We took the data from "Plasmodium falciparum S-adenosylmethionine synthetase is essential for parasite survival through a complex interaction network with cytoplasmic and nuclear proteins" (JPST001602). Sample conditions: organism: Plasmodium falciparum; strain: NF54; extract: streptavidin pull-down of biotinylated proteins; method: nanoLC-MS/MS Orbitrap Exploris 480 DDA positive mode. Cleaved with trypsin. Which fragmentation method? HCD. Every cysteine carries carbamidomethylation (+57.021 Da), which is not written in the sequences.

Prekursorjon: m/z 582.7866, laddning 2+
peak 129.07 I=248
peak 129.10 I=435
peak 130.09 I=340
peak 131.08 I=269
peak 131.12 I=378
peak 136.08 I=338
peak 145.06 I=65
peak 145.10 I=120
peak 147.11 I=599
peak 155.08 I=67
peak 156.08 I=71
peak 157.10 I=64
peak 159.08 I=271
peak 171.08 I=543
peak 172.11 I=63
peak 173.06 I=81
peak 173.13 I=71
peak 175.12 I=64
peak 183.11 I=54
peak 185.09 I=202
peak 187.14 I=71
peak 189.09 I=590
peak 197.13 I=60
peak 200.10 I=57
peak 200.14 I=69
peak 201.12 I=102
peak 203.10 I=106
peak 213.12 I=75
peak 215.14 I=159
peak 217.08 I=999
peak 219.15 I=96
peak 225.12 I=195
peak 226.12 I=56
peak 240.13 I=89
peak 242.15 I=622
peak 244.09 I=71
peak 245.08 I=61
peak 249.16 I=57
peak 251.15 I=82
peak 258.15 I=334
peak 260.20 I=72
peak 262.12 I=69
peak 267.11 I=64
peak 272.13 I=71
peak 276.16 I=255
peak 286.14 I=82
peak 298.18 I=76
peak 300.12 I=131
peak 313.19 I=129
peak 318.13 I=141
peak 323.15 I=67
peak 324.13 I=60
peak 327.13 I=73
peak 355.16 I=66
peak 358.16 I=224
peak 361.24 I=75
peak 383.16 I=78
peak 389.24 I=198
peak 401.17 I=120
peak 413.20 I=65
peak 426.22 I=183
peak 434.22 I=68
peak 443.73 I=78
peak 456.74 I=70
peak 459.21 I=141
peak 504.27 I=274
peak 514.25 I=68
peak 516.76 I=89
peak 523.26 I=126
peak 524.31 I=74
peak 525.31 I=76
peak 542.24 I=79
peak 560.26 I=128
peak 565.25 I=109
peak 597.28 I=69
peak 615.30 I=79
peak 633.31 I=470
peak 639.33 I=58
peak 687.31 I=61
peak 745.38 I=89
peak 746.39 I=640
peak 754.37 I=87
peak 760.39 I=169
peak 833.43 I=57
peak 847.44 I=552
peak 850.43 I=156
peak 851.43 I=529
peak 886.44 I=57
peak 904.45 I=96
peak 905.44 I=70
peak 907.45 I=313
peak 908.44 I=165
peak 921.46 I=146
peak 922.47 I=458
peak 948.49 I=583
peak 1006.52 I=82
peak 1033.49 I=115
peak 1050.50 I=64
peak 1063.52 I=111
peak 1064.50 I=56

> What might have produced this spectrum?
TDTTLEDIEK (very high)

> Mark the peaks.
y1 147.11 | y2 276.16 | y3 389.24 | y4 504.27 | y5 633.31 | y6 746.39 | y7 847.44 | y8 948.49 | y9 1063.52 | b2 217.08 | b3 318.13 | y1-H2O 129.10 | y1-NH3 130.09 | y2-H2O 258.15 | y5-H2O 615.30 | y9-H2O^2+ 523.26 | b3-H2O 300.12 | b4-H2O 401.17 | b5-H2O 514.25 | a2 189.09 | internal LED 358.16 | internal TLED 459.21

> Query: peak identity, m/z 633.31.
Ion: y5. m/z: 633.31. Corresponds to the last 5 residues (EDIEK), charge 1+.

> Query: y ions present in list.
y1, y2, y3, y4, y5, y6, y7, y8 and y9.